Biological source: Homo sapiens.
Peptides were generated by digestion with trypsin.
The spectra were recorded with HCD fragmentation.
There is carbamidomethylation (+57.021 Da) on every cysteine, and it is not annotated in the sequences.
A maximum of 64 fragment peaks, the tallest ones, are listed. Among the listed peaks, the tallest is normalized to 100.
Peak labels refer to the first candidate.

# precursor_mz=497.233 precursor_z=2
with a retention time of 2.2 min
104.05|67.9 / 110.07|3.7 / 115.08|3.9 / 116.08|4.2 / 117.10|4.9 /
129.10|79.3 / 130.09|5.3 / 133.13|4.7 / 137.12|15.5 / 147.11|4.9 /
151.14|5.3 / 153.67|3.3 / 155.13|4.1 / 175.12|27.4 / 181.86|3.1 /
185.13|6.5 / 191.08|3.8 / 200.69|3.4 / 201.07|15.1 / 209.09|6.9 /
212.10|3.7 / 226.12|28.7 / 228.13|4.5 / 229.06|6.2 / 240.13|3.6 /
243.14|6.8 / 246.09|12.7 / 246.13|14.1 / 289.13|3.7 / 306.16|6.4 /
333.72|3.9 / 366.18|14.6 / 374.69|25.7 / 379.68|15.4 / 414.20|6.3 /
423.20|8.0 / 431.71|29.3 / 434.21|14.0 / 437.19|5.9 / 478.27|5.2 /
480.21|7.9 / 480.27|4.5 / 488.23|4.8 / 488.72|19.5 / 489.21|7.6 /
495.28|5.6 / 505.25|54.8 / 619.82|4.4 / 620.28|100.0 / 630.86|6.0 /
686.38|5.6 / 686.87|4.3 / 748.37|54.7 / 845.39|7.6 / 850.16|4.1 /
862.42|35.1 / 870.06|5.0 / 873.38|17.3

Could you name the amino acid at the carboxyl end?
That is arginine (R).

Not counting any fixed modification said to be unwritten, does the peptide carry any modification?
None.

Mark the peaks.
ion	m/z
y1 +R	175.12
y2 +M	306.16
y3 +Q	434.21
y4 +A	505.25
y5 +D	620.28
y6 +K	748.37
y6^2	374.69
y7 +N	862.42
y7^2	431.71
b2 +MN	246.09
b4 +KD	489.21
y2-NH3	289.13
y6-NH3^2	366.18
y7-NH3	845.39
y7-NH3^2	423.20
b2-NH3	229.06
p-H2O^2	488.23
p-NH3^2	488.72
int. NK	243.14
Imm-M	104.05

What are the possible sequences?
MNKDAQMR
Certainty: 99%

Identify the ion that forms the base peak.
m/z 620.28 is assigned as y5, that is, the last 5 residues (DAQMR), charge 1+.

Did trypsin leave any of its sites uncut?
1 missed: after K3.

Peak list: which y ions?
y1, y2, y3, y4, y5, y6 and y7.